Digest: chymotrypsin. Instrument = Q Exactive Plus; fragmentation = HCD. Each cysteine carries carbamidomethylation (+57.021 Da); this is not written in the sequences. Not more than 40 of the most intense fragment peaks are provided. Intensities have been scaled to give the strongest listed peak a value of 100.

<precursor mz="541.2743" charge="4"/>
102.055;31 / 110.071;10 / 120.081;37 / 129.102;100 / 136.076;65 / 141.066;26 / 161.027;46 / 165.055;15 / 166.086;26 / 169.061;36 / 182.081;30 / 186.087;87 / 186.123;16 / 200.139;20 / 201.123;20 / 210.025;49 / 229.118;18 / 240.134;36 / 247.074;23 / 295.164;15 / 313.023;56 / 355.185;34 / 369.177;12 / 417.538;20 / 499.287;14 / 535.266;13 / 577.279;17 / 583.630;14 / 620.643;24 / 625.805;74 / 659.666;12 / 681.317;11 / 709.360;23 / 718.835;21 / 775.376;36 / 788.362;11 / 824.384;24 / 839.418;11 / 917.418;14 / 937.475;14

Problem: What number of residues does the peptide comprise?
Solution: It has 19 residues.

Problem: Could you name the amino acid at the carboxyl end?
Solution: Tyrosine, i.e. Y.

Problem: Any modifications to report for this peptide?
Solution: No, none to report.

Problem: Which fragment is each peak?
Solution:
- y1 +Y, 182.081
- y5, 709.360
- y5^2+, 355.185
- y6 +D, 824.384
- y7 +I, 937.475
- y9^2+ +SE, 577.279
- y10^2+ +P, 625.805
- y10^3+, 417.538
- y12^2+ +GE, 718.835
- y13^2+ +L, 775.376
- y14^2+ +K, 839.418
- y15^3+ +A, 583.630
- y17^3+ +VE, 659.666
- b2 +AN, 186.087
- y11-H2O^2+, 681.317
- b2-NH3, 169.061
- internal AK, 200.139
- internal VE-CO, 201.123
- internal VE, 229.118
- Imm-E, 102.055
- Imm-Y, 136.076

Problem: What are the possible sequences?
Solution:
  ANVEAKLGEPSEIDQRDKY, almost certain, 99%

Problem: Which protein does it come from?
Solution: WASH complex subunit 4 (WASHC4, Q2M389), residues 297 to 315.